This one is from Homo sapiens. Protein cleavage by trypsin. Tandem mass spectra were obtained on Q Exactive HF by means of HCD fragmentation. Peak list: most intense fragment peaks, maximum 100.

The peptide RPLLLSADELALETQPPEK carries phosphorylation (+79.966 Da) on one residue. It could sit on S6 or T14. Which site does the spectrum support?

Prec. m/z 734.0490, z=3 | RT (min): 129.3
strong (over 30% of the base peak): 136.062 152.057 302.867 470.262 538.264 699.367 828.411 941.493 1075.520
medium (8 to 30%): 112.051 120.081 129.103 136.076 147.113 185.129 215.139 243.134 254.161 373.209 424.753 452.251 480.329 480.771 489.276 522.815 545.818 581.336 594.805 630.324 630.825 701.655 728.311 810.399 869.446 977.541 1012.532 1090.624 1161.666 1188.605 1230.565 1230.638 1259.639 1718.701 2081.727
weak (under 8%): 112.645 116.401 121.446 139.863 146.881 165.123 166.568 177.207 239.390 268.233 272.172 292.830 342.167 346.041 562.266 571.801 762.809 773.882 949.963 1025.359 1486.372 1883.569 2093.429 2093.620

Supporting ion data: y6 at 699.367, y7 at 828.411 and y8 at 941.493. Fit: S6, not T14. S6 is the modified position, so the peptide reads RPLLLS(+79.97)ADELALETQPPEK.

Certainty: 0.99
Fragment annotation:
y1 +K 147.11
y3 +PE 373.21
y4 +P 470.26
y6 +TQ 699.37
y7 +E 828.41
y8 +L 941.49
y9 +A 1012.53
b2 +RP 254.16
b4 +LL 480.33
b9 1075.52
b9++ 538.26
b10 +L 1188.61
b10++ 594.81
b11 +A 1259.64
b11++ 630.32
y1-H2O 129.10
y4-H2O 452.25
y7-H2O 810.40
b8-H3PO4++ 424.75
b9-H3PO4 977.54
b9-H3PO4++ 489.28
b10-H3PO4 1090.62
b10-H3PO4++ 545.82
b11-H3PO4 1161.67
b11-H3PO4++ 581.34
int. LA 185.13
int. EL-CO 215.14
int. EL 243.13
b11++ isotope 630.83